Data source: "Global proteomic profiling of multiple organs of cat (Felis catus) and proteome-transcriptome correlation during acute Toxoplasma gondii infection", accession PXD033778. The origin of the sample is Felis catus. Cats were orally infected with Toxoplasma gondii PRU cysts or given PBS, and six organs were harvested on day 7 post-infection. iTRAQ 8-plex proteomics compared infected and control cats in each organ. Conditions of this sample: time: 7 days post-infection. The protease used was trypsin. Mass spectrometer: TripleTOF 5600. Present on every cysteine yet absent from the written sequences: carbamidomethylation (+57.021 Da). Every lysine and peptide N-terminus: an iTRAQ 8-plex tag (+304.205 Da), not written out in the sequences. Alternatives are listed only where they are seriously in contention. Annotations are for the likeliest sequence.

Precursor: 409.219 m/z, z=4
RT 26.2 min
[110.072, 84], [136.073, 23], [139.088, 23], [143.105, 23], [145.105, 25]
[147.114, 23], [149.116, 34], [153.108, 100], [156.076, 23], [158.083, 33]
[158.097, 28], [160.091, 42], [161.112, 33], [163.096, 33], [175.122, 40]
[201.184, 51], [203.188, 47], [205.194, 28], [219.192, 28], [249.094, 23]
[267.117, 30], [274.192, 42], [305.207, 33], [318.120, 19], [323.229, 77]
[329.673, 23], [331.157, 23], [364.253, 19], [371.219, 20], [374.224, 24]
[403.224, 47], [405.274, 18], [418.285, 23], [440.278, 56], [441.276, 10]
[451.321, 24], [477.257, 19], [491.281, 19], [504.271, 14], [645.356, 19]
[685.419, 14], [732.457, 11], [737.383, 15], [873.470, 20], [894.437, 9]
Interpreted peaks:
y1+ +R 175.122
y2+ +V 274.192
y3+ +E 403.224
y5+ +EL 645.356
b3++ +HES 329.673
immonium H 110.072
Peptide: HESMISELEVR
Confidence: strong, 95%
Next best: n/a
Modifications: only the fixed ones
Elemental formula: C62[13C]7H116N19[15N]O23S
Theoretical neutral mass: 1632.8448 Da
Bonds covered: 5 of 10
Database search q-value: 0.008
From protein: Myosin heavy chain 11 (MYH11, A0ABI7XLU1)
Location: 1039-1049
Protein's organism: Felis catus
Neutral mass: 1632.847 Da